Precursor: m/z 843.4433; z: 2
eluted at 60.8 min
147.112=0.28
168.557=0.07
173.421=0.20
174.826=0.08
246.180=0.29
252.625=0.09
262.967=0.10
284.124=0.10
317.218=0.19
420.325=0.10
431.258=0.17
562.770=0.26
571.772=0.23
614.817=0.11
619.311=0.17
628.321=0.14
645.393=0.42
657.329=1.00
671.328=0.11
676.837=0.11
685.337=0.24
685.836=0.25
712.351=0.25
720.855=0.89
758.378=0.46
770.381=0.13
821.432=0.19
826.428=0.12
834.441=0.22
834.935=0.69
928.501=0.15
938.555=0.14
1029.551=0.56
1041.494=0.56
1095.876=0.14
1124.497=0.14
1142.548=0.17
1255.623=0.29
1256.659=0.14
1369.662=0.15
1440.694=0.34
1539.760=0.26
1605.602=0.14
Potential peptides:
1. VRTNADTPADTLNAVK [99%]
Chemical formula: C70H120N22O26
Theoretical neutral mass: 1684.8744 Da
Error: -1.4 ppm
Neutral mass: 1684.872 Da
Residues the ladder does not order: V1-D6, P8-D10
Peaks accounted for: 147.112 (y1 +K) | 246.180 (y2 +V) | 317.218 (y3 +A) | 431.258 (y4 +N) | 645.393 (y6 +TL) | 928.501 (y9 +PAD) | 1029.551 (y10 +T) | 657.329 (b6) | 758.378 (b7 +T) | 1041.494 (b10 +PAD) | 1142.548 (b11 +T) | 571.772 (b11²⁺) | 1255.623 (b12 +L) | 628.321 (b12²⁺) | 1369.662 (b13 +N) | 685.337 (b13²⁺) | 1440.694 (b14 +A) | 720.855 (b14²⁺) | 1539.760 (b15 +V) | 770.381 (b15²⁺) | 562.770 (b11-H2O²⁺) | 619.311 (b12-H2O²⁺) | 712.351 (b14-NH3²⁺) | 834.441 (prec-H2O²⁺) | 834.935 (prec-NH3²⁺) | 284.124 (internal-PAD) | 685.836 (b13²⁺ M+1)

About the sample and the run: Experimental condition: material: cell lysate; treatment: vehicle (DMSO); time: 4 h. Cleaved with trypsin. The instrument in this experiment was Orbitrap Fusion.